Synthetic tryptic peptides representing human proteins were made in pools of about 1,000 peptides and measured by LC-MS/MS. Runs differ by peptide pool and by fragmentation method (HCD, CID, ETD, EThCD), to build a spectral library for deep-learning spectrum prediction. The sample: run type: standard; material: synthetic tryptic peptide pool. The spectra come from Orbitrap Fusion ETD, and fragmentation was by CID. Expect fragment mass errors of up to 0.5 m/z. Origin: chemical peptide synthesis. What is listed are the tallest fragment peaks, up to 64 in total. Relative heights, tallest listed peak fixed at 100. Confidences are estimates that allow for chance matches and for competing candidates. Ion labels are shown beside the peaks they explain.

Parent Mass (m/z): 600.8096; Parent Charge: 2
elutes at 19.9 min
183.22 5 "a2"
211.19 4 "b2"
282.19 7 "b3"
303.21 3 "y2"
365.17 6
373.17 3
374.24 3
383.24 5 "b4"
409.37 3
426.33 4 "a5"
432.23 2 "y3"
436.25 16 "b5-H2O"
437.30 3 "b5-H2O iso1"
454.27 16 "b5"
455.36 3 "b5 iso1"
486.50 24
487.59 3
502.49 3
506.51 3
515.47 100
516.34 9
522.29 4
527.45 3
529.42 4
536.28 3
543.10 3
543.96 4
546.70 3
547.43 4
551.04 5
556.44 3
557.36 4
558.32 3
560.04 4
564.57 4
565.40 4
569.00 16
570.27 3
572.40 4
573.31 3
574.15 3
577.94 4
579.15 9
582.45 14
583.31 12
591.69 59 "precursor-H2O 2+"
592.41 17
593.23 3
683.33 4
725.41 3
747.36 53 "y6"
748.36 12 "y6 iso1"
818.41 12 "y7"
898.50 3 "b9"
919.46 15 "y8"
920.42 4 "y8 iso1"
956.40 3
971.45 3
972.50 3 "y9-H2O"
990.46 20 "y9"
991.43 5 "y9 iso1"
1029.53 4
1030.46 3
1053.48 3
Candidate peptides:
* PLATAPM[Oxidation]AEQR: 0.99
Modified residues: oxidation on M7
Elemental formula: C50H85N15O17S
Error: +6.5 ppm
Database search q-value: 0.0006